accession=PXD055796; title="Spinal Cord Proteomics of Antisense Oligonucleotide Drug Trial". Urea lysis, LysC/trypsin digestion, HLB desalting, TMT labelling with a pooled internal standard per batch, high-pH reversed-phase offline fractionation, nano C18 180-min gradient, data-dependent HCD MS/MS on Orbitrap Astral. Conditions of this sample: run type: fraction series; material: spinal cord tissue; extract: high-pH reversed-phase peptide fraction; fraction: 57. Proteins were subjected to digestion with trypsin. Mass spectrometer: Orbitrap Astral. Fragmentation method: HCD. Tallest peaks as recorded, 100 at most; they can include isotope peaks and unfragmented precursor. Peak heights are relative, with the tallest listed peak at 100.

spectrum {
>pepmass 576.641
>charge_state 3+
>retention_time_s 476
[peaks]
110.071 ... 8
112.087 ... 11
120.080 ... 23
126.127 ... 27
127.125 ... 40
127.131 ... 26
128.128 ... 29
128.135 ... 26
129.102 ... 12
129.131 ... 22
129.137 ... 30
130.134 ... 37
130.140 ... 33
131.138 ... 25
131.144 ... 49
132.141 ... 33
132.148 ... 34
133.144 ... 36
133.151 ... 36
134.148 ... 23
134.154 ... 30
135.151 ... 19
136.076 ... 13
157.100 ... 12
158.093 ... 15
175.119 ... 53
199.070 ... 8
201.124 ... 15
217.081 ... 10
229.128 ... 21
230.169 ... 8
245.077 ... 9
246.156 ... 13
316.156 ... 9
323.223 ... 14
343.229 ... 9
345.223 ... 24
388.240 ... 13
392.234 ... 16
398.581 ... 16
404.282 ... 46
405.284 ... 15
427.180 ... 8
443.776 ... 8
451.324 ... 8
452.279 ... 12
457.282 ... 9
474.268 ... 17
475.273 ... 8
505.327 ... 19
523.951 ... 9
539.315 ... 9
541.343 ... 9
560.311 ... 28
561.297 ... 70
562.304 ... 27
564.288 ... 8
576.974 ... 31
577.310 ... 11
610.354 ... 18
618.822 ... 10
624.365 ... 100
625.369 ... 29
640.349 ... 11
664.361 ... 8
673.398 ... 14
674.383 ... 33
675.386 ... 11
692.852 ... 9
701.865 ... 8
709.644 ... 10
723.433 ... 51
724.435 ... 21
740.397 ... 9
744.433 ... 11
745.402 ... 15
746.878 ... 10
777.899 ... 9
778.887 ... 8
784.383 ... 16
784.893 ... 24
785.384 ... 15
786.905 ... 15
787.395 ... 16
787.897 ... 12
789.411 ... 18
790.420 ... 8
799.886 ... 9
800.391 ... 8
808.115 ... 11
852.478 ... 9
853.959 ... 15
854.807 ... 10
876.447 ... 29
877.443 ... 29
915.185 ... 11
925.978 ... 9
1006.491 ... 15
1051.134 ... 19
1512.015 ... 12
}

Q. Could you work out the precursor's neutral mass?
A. The calculation (m/z − 1.00728) × 3 returns 1726.901 Da.

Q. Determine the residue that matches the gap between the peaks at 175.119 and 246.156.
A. The two peaks differ by 71.037; this matches alanine (A), residue mass 71.037.

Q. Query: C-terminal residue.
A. Arginine (R).

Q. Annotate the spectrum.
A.
* 112.087 = imm. R-NH3
* 126.127 = reporter ion
* 127.125 = reporter ion
* 127.131 = reporter ion
* 128.128 = reporter ion
* 128.135 = reporter ion
* 129.131 = reporter ion
* 129.137 = reporter ion
* 130.134 = reporter ion
* 130.140 = reporter ion
* 131.138 = reporter ion
* 131.144 = reporter ion
* 132.141 = reporter ion
* 132.148 = reporter ion
* 133.144 = reporter ion
* 133.151 = reporter ion
* 134.148 = reporter ion
* 134.154 = reporter ion
* 135.151 = reporter ion
* 136.076 = imm. Y
* 158.093 = y_1-NH3
* 175.119 = y_1
* 199.070 = ES-H2O internal
* 201.124 = LS internal
* 217.081 = ES internal
* 229.128 = y_2-NH3
* 246.156 = y_2
* 345.223 = y_3
* 404.282 = b_1
* 405.284 = b_1+i
* 474.268 = y_4
* 475.273 = y_4+i
* 561.297 = y_5
* 562.304 = y_5+i
* 624.365 = b_3
* 625.369 = b_3+i
* 674.383 = y_6
* 675.386 = y_6+i
* 723.433 = b_4
* 724.435 = b_4+i
* 789.411 = y_7
* 790.420 = y_7+i
* 852.478 = b_5
* 876.447 = y_8
* 877.443 = y_8+i

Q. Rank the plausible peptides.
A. (+304.21)-VYGVESDLSEVAR (99%)

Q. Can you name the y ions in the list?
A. y1, y2, y3, y4, y5, y6, y7 and y8.